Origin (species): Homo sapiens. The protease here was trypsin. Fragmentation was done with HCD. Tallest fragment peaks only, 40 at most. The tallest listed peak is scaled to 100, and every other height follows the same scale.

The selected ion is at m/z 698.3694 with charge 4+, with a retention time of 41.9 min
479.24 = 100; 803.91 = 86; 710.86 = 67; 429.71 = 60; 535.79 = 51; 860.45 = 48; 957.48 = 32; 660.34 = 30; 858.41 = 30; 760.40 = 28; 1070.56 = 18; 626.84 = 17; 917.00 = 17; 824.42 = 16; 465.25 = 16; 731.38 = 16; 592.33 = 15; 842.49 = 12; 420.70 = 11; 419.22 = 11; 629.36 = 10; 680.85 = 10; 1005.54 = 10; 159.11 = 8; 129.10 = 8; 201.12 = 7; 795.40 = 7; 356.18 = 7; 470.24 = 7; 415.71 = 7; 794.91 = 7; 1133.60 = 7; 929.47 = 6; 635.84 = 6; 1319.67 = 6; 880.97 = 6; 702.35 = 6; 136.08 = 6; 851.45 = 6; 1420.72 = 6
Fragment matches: y4+ 419.22, y6+ +PI 629.36, y8+ +GR 842.49, y9+ +Y 1005.54, y10+ +Q 1133.60, y12+ +GE 1319.67, y12++ 660.34, y13+ +T 1420.72, y13++ 710.86, y14++ +V 760.40, y15++ +S 803.91, y16++ +L 860.45, y17++ +L 917.00, y1-H2O+ 129.10, y13-NH3++ 702.35, y15-H2O++ 794.91, y15-NH3++ 795.40, y16-H2O++ 851.45, int LS 201.12, immonium Y 136.08
Proposed peptide: [+42.0106]-FKHSSTEVLLSVTGEQYGRPISGQK
Confidence: 0.90
Not ruled out: none close
Chemical formula: C123H196N34O40
Error: +4.9 ppm
Matched intensity: 47%
Source protein: Stromal cell-derived factor 2 (SDF2, Q99470)
Organism: Homo sapiens
Precursor neutral mass: 2789.448 Da
Order not shown by the fragments: F1-V8, G14-E15, G18-R19, P20-I21, S22-K25